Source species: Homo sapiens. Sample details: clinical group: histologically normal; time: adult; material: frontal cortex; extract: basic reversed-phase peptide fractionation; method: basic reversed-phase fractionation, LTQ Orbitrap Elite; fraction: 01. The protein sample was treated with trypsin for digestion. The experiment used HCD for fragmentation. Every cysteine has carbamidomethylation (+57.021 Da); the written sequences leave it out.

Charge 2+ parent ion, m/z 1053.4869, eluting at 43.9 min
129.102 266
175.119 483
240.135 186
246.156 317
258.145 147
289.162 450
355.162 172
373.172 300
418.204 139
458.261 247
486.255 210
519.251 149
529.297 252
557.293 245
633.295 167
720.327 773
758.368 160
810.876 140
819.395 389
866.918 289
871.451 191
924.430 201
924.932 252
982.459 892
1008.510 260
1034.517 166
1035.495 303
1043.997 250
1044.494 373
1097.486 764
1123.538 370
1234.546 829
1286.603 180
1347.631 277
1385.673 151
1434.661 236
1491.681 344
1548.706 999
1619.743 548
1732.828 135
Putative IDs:
* KEDLAGGSLHDYVSNTENR via the M+1 peak 90%
Modified residues: none
Monoisotopic mass: 2103.9821 Da
Share of listed intensity explained: 91%
Cleavages seen: 17 of 18
From protein: GTPase IMAP family member 1 (GIMAP1, Q8WWP7)
Observed mass: 2104.959 Da (M+1 peak)
Order taken from the database: K1-E2
Assignments: {"y1": 175.119, "b2-H2O": 240.135, "b2": 258.145, "y2": 289.162, "b3-H2O": 355.162, "b3": 373.172, "y3": 418.204, "a4": 458.261, "b4": 486.255, "y4": 519.251, "a5": 529.297, "b5": 557.293, "y5": 633.295, "y6": 720.327, "b8": 758.368, "y7": 819.395, "y16 2+": 866.918, "b9": 871.451, "y17 2+": 924.430, "y17 2+ iso1": 924.932, "y8": 982.459, "b10": 1008.510, "parent-H2O 2+": 1043.997, "parent-NH3 2+": 1044.494, "y9": 1097.486, "b11": 1123.538, "y10": 1234.546, "b12": 1286.603, "y11": 1347.631, "b13": 1385.673, "y12": 1434.661, "y13": 1491.681, "y14": 1548.706, "y15": 1619.743, "y16": 1732.828}